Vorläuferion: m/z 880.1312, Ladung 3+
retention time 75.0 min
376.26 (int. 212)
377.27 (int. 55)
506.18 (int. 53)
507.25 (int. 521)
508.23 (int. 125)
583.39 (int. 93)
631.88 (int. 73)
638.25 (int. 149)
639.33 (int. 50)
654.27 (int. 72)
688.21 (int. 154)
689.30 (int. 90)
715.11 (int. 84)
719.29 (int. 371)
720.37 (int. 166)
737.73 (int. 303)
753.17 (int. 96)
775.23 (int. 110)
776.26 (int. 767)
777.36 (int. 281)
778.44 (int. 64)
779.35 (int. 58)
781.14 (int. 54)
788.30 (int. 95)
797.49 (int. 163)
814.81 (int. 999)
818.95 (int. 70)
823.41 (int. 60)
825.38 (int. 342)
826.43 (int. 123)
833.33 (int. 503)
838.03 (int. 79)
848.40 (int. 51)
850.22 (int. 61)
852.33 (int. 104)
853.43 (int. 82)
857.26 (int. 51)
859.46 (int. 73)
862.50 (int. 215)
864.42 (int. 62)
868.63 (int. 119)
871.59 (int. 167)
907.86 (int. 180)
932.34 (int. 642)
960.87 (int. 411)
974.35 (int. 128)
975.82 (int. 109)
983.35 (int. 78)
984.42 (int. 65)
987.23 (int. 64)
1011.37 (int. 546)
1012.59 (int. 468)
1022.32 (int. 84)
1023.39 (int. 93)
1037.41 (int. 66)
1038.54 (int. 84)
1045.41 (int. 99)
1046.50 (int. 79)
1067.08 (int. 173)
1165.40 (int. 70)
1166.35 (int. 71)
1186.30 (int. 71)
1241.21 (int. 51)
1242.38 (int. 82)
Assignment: (+229.16)-IETDHWPGPPSFAVVGPDMK(+229.16)
Confidence: confident
Formula: C116[13C]8H186N26[15N]2O33S | Precursor error: +1.9 ppm | Matched intensity: 69% | Cleavages seen: 10 of 19 | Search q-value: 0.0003 | Protein's organism: Homo sapiens
What each peak is: y1 (376.26) | y2 (507.25) | y4 (719.29) | y5 (776.26) | y7 (974.35) | y8 (1045.41) | y12 2+ (737.73) | y14 2+ (814.81) | y15 2+ (907.86) | y16 2+ (975.82) | b4 (688.21) | b5 (825.38) | b6 (1011.37) | b6 2+ (506.18) | b8 (1165.40) | b8 2+ (583.39) | b12 2+ (797.49) | b13 2+ (833.33) | b15 2+ (932.34) | b16 2+ (960.87) | b12-H2O 2+ (788.30) | y1 iso1 (377.27) | y2 iso1 (508.23) | b4 iso1 (689.30) | y4 iso1 (720.37) | y5 iso1 (777.36) | b5 iso1 (826.43) | y8 iso1 (1046.50)

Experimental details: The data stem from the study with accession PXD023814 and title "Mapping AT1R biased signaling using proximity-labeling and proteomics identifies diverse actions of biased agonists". This one is from Homo sapiens. Recorded for this sample: material: cells (streptavidin-enriched proximity-labeled proteins); genotype: doxycycline-inducible AT1R-APEX overexpression; extract: biotin-streptavidin enrichment; method: TMT multiplexed labeling, Orbitrap. Digested with trypsin. Ion dissociation was performed by CID. Expect fragment mass errors of up to 0.5 m/z.